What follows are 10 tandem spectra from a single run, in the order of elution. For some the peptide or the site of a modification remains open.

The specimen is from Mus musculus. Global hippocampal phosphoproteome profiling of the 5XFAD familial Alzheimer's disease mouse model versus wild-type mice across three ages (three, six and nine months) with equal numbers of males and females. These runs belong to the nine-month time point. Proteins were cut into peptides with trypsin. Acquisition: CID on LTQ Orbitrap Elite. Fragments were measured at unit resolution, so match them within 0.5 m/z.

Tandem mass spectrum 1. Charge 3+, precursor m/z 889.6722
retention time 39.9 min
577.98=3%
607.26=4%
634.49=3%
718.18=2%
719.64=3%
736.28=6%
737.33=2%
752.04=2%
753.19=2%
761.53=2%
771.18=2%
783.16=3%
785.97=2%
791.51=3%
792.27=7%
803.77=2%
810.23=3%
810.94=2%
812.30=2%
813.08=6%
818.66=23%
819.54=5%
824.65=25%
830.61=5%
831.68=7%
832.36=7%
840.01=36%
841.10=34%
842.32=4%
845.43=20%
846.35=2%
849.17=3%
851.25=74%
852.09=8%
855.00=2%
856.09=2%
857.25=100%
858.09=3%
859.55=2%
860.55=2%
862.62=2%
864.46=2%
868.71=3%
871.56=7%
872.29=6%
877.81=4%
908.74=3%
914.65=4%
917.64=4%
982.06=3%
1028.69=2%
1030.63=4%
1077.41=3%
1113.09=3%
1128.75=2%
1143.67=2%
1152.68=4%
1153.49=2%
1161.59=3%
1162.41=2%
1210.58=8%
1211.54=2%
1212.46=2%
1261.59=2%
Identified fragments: 607.26 is y5, 736.28 is y6, 737.33 is y6 13C, 857.25 is precursor-H3PO4+++, 982.06 is b17-H3PO4++, 1161.59 is b20-H3PO4++
Rank 1: KNDGVKESS[Phospho]ES[Phospho]TNT[Phospho]TIEDEDTK (less likely); alternatively KNDGVKESS[Phospho]EST[Phospho]NT[Phospho]TIEDEDTK (less likely); alternatively KNDGVKESS[Phospho]ES[Phospho]T[Phospho]NTTIEDEDTK (less likely); alternatively KNDGVKES[Phospho]SES[Phospho]TNT[Phospho]TIEDEDTK (less likely)

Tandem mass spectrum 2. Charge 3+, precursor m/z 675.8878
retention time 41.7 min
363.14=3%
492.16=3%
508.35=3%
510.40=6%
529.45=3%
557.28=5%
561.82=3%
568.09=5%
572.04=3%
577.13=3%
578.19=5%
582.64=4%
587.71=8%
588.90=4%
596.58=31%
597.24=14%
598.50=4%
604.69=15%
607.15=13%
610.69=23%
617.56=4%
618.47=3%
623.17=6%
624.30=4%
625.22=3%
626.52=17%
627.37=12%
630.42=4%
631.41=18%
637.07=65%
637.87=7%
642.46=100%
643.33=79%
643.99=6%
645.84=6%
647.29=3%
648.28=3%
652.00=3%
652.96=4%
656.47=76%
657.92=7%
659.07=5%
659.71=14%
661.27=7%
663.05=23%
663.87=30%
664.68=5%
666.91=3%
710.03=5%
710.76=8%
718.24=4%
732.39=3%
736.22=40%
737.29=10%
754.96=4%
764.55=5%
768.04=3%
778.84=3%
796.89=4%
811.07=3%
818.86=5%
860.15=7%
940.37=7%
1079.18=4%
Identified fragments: 363.14 is y3, 492.16 is y4, 596.58 is b10-H3PO4++, 607.15 is y5, 637.07 is b10-H2O++, 736.22 is y6, 737.29 is y6 13C
Rank 1: ES[Phospho]S[Phospho]ESTNT[Phospho]TIEDEDTK (less likely); alternatively ESS[Phospho]ESTNT[Phospho]T[Phospho]IEDEDTK (less likely); alternatively ES[Phospho]SESTNT[Phospho]T[Phospho]IEDEDTK (less likely); alternatively ESS[Phospho]ES[Phospho]TNT[Phospho]TIEDEDTK (less likely)

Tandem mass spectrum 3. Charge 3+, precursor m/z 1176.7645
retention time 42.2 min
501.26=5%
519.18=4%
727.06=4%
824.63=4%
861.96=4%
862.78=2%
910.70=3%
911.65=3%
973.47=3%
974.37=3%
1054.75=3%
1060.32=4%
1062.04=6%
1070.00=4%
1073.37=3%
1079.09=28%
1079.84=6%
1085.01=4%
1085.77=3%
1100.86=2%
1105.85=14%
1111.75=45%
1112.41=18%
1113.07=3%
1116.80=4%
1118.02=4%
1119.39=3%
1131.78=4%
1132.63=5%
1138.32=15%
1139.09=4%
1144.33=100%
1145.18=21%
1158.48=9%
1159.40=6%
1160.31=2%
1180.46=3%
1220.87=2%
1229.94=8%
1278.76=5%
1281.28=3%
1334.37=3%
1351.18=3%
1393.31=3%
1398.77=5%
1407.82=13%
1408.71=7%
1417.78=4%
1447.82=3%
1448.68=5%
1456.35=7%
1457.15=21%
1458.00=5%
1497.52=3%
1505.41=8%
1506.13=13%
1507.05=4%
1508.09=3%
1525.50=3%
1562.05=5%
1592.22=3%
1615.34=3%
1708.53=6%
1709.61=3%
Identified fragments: 501.26 is b5-H2O, 519.18 is b5, 861.96 is y16-H3PO4++, 973.47 is b9, 1144.33 is precursor-H3PO4+++, 1281.28 is b24++, 1393.31 is b26++, 1407.82 is b13 or y26-H3PO4++, 1457.15 is y26++, 1505.41 is y27++, 1592.22 is y30-H3PO4++, 1708.53 is b16, 1709.61 is b16 13C
Rank 1: SC[Carbamidomethyl]AAEPEVEPEAHEGDGDKKGS[Phospho]AEGS[Phospho]S[Phospho]DEEGK (more likely than not)

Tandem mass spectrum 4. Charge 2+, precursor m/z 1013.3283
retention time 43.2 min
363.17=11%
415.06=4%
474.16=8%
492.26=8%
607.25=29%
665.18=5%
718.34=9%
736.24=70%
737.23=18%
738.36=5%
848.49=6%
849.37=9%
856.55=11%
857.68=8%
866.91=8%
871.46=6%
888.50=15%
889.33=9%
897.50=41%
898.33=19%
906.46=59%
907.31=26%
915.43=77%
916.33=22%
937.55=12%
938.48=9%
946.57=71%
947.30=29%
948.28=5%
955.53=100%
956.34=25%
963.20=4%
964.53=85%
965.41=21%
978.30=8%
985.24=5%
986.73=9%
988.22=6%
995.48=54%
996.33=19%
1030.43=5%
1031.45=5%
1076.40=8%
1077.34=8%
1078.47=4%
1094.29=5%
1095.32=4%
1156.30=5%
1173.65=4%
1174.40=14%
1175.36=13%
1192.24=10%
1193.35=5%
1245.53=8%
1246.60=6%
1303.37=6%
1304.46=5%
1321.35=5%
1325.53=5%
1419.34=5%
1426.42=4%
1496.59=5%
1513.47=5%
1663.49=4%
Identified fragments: 363.17 is y3, 415.06 is b4-H3PO4, 474.16 is y4-H2O, 492.26 is y4, 607.25 is y5, 718.34 is y6-H2O, 736.24 is y6, 737.23 is y6 13C, 849.37 is y7, 856.55 is y14-H3PO4++, 964.53 is precursor-H3PO4++, 978.30 is b8-H2O, 1030.43 is y8, 1192.24 is b10-H3PO4, 1193.35 is b10-H3PO4 13C, 1245.53 is y10, 1246.60 is y10 13C, 1321.35 is b11-H3PO4, 1419.34 is b11, 1426.42 is y11, 1496.59 is y12-NH3, 1513.47 is y12, 1663.49 is b13
Rank 1: ESS[Phospho]EST[Phospho]NTT[Phospho]IEDEDTK (less likely); alternatively ES[Phospho]SEST[Phospho]NTT[Phospho]IEDEDTK (less likely); alternatively ESS[Phospho]ES[Phospho]TNTT[Phospho]IEDEDTK (less likely); alternatively ES[Phospho]SES[Phospho]TNTT[Phospho]IEDEDTK (less likely)

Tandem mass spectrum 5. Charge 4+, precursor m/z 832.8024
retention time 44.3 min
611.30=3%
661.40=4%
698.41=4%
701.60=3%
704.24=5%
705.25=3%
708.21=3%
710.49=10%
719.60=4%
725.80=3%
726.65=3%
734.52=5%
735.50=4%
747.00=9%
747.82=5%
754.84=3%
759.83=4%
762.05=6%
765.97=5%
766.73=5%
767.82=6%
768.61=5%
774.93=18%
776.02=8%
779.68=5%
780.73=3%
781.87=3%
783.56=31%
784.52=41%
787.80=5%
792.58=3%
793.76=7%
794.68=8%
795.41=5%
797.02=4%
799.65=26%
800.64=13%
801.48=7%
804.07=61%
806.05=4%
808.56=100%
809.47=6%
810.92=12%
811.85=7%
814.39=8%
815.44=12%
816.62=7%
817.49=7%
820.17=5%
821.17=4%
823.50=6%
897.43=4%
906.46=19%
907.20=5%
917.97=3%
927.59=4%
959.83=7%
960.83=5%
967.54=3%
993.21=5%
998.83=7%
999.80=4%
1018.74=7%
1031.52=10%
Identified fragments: none
Rank 1: no reliable match

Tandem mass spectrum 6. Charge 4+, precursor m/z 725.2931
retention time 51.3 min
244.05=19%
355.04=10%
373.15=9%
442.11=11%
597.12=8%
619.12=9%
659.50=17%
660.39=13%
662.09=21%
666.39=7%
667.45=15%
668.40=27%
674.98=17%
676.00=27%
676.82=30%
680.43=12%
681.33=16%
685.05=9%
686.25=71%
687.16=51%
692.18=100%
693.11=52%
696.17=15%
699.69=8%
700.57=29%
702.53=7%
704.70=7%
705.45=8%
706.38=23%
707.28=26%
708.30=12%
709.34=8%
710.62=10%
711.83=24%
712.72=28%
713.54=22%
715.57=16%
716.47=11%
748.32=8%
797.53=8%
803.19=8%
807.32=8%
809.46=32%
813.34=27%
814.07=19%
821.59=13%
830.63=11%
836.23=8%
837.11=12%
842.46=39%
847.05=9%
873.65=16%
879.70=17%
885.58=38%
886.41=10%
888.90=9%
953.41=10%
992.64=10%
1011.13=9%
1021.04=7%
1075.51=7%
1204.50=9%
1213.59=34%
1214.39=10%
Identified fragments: 244.05 is y2, 373.15 is y3, 442.11 is b4-H3PO4, 619.12 is y5 or b5-H2O, 659.50 is y16+++, 700.57 is precursor-H3PO4++++, 702.53 is b12++, 748.32 is y6, 847.05 is y14-H2O++ or y21+++, 888.90 is b15++, 953.41 is b16++, 992.64 is y8, 1011.13 is b17++, 1075.51 is b18++, 1204.50 is b20-H2O++, 1213.59 is b20++
Rank 1: ETQT[Phospho]PLATHQSEEDEEDEEM[Oxidation]VEPK isolated at M+1 (more likely than not); alternatively ET[Phospho]QTPLATHQSEEDEEDEEM[Oxidation]VEPK isolated at M+1 (less likely); alternatively ETQTPLATHQS[Phospho]EEDEEDEEM[Oxidation]VEPK isolated at M+1 (less likely)

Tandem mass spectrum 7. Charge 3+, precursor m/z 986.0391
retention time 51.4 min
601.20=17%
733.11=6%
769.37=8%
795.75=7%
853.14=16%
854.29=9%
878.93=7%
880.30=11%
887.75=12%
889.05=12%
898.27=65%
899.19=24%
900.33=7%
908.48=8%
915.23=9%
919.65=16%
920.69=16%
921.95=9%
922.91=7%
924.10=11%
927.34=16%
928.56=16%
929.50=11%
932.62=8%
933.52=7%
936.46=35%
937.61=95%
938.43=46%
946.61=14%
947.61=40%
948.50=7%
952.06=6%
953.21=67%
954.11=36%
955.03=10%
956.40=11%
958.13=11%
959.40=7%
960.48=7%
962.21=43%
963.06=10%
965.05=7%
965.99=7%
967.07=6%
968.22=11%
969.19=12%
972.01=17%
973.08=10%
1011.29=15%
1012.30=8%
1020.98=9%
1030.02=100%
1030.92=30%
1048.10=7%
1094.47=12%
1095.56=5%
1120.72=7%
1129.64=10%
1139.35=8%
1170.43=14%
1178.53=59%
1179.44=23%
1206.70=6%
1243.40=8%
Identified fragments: 601.20 is b6, 769.37 is b8, 795.75 is b17-H3PO4++, 853.14 is y7, 880.30 is b9-H2O, 889.05 is b19-H3PO4++ or y18-H3PO4++, 898.27 is b9, 899.19 is b9 13C, 924.10 is y8, 937.61 is y18++ or b19++, 953.21 is precursor-H3PO4+++, 1011.29 is y9, 1012.30 is y9 13C, 1030.02 is y20++, 1094.47 is y21++, 1139.35 is y11, 1170.43 is y12-H3PO4 or b24-H2O++, 1178.53 is y23++
Rank 1: EAAEAEPAEPSS[Phospho]PAAEAEGASAS[Phospho]STSS[Phospho]PK (less likely); alternatively EAAEAEPAEPSS[Phospho]PAAEAEGASASS[Phospho]TSS[Phospho]PK (less likely); alternatively EAAEAEPAEPSS[Phospho]PAAEAEGAS[Phospho]ASSTSS[Phospho]PK (less likely); alternatively EAAEAEPAEPSS[Phospho]PAAEAEGASASSTS[Phospho]S[Phospho]PK (less likely)

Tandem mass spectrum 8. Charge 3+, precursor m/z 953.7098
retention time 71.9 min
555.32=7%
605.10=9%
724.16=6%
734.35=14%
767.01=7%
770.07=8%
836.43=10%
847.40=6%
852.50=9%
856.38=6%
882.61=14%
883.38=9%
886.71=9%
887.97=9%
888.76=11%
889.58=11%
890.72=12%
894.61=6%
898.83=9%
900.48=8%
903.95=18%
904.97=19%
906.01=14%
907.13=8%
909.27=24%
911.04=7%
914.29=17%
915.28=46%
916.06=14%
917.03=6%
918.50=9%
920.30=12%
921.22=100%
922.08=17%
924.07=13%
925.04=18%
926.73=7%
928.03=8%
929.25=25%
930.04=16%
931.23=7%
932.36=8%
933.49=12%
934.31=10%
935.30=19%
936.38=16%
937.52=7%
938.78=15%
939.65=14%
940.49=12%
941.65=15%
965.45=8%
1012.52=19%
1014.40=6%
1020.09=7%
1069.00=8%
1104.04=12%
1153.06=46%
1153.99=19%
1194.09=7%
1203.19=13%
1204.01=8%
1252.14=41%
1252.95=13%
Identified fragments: 555.32 is b5, 605.10 is y5, 734.35 is y6, 836.43 is b8, 847.40 is y7, 898.83 is y15-H3PO4++, 921.22 is precursor-H3PO4+++, 965.45 is b9, 1012.52 is y16++, 1014.40 is b18-H3PO4++, 1020.09 is y17-H3PO4++, 1069.00 is y17++, 1153.06 is y19++, 1203.19 is y21-H3PO4++ or y20++, 1252.14 is y21++
Rank 1: ENIPTPALES[Phospho]TES[Phospho]S[Phospho]NTTIEDEDVK (less likely); alternatively ENIPTPALES[Phospho]TES[Phospho]SNTT[Phospho]IEDEDVK (less likely); alternatively ENIPTPALES[Phospho]T[Phospho]ESS[Phospho]NTTIEDEDVK (less likely); alternatively ENIPTPALES[Phospho]TES[Phospho]SNT[Phospho]TIEDEDVK (less likely)

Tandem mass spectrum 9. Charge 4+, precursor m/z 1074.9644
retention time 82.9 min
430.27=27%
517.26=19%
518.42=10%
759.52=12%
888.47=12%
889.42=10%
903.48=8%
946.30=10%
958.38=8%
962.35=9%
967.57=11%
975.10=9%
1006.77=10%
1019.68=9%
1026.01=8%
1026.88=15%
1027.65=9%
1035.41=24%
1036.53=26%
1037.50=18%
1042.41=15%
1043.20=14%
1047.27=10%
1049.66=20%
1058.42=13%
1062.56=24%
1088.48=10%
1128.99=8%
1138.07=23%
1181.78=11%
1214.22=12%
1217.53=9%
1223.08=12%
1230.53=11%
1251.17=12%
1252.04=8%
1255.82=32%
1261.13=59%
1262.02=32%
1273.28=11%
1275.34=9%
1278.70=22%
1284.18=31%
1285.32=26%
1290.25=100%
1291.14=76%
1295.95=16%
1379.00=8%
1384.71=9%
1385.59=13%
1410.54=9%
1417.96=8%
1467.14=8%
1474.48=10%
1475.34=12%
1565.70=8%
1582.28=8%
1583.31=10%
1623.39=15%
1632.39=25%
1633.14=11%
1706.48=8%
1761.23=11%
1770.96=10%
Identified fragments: 430.27 is y4, 517.26 is y5, 759.52 is y7, 888.47 is y8, 1035.41 is y9, 1088.48 is b26+++, 1261.13 is b30+++, 1290.25 is b31+++, 1295.95 is b20++, 1417.96 is b22++, 1474.48 is b23++, 1582.28 is b25++
Rank 1: KQQQQQQQQQQQEQQHSS[Phospho]FEDELSEVFENQSPDAK (about even); alternatively KQQQQQQQQQQQEQQHSSFEDELS[Phospho]EVFENQSPDAK (less likely); alternatively KQQQQQQQQQQQEQQHS[Phospho]SFEDELSEVFENQSPDAK (less likely)

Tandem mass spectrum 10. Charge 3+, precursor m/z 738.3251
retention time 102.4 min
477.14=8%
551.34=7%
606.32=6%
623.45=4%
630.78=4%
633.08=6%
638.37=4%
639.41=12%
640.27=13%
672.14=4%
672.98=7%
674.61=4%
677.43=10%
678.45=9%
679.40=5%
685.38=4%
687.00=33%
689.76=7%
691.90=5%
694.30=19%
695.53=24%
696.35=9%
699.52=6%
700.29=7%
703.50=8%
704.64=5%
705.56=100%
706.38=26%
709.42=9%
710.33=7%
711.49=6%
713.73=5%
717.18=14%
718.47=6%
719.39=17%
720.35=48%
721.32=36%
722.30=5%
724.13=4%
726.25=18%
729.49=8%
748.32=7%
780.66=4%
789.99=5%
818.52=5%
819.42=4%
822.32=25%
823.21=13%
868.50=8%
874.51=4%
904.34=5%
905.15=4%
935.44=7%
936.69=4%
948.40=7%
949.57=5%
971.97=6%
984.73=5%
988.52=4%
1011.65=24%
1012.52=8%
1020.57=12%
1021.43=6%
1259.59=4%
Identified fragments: 477.14 is y3, 606.32 is y4, 639.41 is b12++, 687.00 is b13-H2O++, 705.56 is precursor-H3PO4+++, 717.18 is y5-H2O, 720.35 is a7, 748.32 is b7, 822.32 is y6, 823.21 is y6 13C, 868.50 is b16++, 935.44 is y7, 948.40 is b9, 949.57 is b9 13C, 1011.65 is y17-H2O++, 1020.57 is y17++, 1259.59 is b12-H2O
Rank 1: TAFDEAIAELDTLSEES[Phospho]YK isolated at M+1 (more likely than not); alternatively TAFDEAIAELDTLSEESY[Phospho]K isolated at M+1 (less likely)